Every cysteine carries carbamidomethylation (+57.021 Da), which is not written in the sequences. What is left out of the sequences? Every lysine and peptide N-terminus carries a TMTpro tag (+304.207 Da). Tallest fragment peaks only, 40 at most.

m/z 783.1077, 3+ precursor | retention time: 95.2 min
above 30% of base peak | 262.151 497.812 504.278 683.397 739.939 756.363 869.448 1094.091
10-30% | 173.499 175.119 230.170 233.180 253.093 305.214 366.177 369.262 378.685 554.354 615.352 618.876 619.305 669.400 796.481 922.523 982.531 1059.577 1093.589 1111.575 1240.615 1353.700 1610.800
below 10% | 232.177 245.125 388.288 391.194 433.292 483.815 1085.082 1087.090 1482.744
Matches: {"KQELEEILHDLESR": 0.99}
Formula: C90[13C]14H173N23[15N]4O33
Monoisotopic mass: 2346.3040 Da
Error: -1.2 ppm
Share of listed intensity explained: 77%
Backbone bonds with an ion: 13 of 13
Source protein: Myosin-10 (Myh10, Q9JLT0)
Residues: 917-930
Precursor neutral mass: 2346.301 Da
Fragment assignments: y(1) (175.119) | y(2) (262.151) | y(3) (391.194) | y(4) (504.278) | y(5) (619.305) | y(6) (756.363) | y(6)^2+ (378.685) | y(7) (869.448) | y(8) (982.531) | y(9) (1111.575) | y(10) (1240.615) | y(11) (1353.700) | y(12) (1482.744) | y(13) (1610.800) | b(1)^2+ (369.262) | b(2)^2+ (433.292) | b(3)^2+ (497.812) | b(4)^2+ (554.354) | b(5)^2+ (618.876) | b(6)^2+ (683.397) | b(7)^2+ (739.939) | b(8)^2+ (796.481) | b(10)^2+ (922.523) | y(2)-NH3 (245.125) | int. HD (253.093) | int. LHD (366.177) | intact tag (305.214)

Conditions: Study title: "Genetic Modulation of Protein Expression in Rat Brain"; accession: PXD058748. Taxonomy: Rattus norvegicus. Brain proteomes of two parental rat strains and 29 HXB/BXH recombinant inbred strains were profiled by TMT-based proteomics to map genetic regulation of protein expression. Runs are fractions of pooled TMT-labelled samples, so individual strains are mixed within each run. The sample: material: whole brain. Enzyme used for proteolysis: trypsin. Note that the data were acquired on Orbitrap Fusion with HCD fragmentation.